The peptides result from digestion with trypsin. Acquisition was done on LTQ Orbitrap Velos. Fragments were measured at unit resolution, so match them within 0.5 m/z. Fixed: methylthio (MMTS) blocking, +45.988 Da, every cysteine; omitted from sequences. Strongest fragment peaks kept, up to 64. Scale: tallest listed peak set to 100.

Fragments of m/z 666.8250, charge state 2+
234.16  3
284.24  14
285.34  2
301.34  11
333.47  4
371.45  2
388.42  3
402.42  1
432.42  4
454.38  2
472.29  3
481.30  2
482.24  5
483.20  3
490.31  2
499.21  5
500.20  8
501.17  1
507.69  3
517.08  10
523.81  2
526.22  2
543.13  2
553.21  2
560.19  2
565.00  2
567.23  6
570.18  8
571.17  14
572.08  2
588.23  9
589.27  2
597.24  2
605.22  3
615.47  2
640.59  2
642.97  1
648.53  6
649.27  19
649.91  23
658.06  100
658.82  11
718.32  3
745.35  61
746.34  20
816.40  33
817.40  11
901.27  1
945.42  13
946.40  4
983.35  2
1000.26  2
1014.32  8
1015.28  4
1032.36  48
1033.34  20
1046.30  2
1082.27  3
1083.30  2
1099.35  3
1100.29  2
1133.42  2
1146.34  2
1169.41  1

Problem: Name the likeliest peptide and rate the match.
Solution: WNSEAPSEVVSK (confidence 0.99)

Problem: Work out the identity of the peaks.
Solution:
| m/z | ion |
|---|---|
| 234.16 | y2 |
| 284.24 | b2-NH3 |
| 301.34 | b2 |
| 432.42 | y4 |
| 499.21 | b4-H2O |
| 500.20 | b4-NH3 |
| 501.17 | b4-NH3 iso1 |
| 517.08 | b4 |
| 570.18 | b5-H2O |
| 571.17 | b5-NH3 |
| 572.08 | b5-NH3 iso1 |
| 588.23 | b5 |
| 589.27 | b5 iso1 |
| 658.06 | precursor-H2O^2 |
| 745.35 | y7 |
| 746.34 | y7 iso1 |
| 816.40 | y8 |
| 817.40 | y8 iso1 |
| 945.42 | y9 |
| 946.40 | y9 iso1 |
| 983.35 | b9-NH3 |
| 1000.26 | b9 |
| 1032.36 | y10 |
| 1033.34 | y10 iso1 |
| 1099.35 | b10 |
| 1100.29 | b10 iso1 |

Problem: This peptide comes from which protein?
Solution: J domain-containing protein (BEMITA_LOCUS726, A0A9P0A0N6), residues 153 to 164.

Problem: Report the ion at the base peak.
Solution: mz=658.06; ion=precursor-H2O^2; description=the whole peptide after loss of water